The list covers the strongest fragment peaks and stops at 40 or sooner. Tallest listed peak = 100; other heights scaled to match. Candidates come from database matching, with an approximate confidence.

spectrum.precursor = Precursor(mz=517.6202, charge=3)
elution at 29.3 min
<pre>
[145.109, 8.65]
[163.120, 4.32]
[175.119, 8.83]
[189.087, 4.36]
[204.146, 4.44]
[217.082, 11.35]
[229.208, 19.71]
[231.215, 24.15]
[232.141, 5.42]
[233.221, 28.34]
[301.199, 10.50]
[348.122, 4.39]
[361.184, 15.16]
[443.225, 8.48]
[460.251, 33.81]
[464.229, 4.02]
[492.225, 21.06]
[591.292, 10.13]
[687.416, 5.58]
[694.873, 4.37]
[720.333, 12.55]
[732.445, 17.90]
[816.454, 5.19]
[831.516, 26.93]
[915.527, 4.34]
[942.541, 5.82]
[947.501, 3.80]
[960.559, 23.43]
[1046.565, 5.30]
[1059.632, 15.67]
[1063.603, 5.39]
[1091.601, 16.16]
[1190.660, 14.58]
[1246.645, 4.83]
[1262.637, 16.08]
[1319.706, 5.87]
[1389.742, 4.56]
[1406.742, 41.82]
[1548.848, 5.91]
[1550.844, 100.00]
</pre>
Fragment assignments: cleaved tag = 145.109, y1 = 175.119, internal ST = 189.087, a1 = 204.146, b1 = 232.141, b2 = 361.184, y4-17 = 443.225, y4 = 460.251, a3 = 464.229, b3 = 492.225, b4 = 591.292, b5 = 720.333, y5 = 732.445, y6 = 831.516, y7-18 = 942.541, y7 = 960.559, y8 = 1059.632, a7 = 1063.603, b7 = 1091.601, y9 = 1190.660, y10 = 1319.706, prec = 1550.844
Peptide: [iTRAQ4plex]-SEMVEVK[iTRAQ4plex]PSTR (confident, 99%)
PTMs: an iTRAQ 4-plex tag on the N-terminus and an iTRAQ 4-plex tag on K7
Monoisotopic mass: 1549.8378 Da
Intensity explained: 64%
Protein match: Probable ATP-binding protein YbiT (NGO_0764, Q5F8K8)
Protein's organism: Neisseria gonorrhoeae
Observed mass: 1549.839 Da
Order not shown by the fragments: P8-T10

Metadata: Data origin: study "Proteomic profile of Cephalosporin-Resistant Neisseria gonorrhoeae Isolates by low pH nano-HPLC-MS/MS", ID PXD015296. organism=Neisseria gonorrhoeae. The sample: material: cells; medium: GC agar; time: 20 h growth; extract: whole-cell lysate, tryptic peptides; itraq channels: reference strain ATCC 49226 (114) and three cephalosporin-resistant clinical isolates (115, 116, 117). The digestion used trypsin. Tandem mass spectra were obtained on Q Exactive.